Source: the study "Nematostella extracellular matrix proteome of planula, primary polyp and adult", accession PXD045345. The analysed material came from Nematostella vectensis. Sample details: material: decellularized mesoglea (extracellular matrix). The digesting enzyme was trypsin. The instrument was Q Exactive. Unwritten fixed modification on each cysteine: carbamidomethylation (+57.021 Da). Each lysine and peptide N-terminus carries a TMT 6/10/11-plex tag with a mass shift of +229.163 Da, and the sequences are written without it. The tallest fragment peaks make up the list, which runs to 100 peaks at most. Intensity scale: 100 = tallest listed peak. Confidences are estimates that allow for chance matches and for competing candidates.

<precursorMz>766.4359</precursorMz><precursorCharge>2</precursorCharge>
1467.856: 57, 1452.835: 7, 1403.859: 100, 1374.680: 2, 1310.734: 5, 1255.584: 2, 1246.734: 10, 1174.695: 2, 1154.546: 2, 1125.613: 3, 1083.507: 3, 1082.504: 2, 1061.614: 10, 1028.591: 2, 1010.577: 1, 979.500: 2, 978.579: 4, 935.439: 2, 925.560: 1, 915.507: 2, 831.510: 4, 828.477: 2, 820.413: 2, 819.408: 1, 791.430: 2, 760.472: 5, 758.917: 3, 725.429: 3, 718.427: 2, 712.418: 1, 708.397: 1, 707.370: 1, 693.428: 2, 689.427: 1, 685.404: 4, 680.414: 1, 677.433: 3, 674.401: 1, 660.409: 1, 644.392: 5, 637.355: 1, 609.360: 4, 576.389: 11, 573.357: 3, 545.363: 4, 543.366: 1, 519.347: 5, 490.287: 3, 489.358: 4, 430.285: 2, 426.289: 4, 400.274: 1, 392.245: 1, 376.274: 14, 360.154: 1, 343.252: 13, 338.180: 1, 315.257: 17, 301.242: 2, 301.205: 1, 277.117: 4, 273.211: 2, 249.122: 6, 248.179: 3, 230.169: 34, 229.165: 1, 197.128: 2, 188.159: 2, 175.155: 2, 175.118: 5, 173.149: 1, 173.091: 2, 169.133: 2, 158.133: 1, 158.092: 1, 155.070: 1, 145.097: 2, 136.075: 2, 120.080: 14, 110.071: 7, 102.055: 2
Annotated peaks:
376.274 y1
489.358 y2
576.389 y3
677.433 y4
343.252 b1
490.287 b2
637.355 b3
708.397 b4
660.409 y4-NH3
760.472 y5-CH4SO
831.510 y6-CH4SO
978.579 y7-CH4SO
1125.613 y8-CH4SO
426.289 b2-CH4SO
573.357 b3-CH4SO
644.392 b4-CH4SO
791.430 b5-CH4SO
979.500 b7-CH4SO
315.257 a1
609.360 a3
120.080 F immonium
230.169 cleaved tag
Candidate: IM(+15.99)FAM(+15.99)TSIK
Certainty: 0.99
Modified residues: oxidation on M2 and oxidation on M5
Chemical formula: C63[13C]8H120N12[15N]2O18S2
Calculated mass: 1530.8556 Da
Protein: Small ribosomal subunit protein uS13 (NEMVEDRAFT_v1g245261, A7SH82)
Position in protein: 26-34
Observed mass: 1530.857 Da
Residues whose order the peaks leave open: none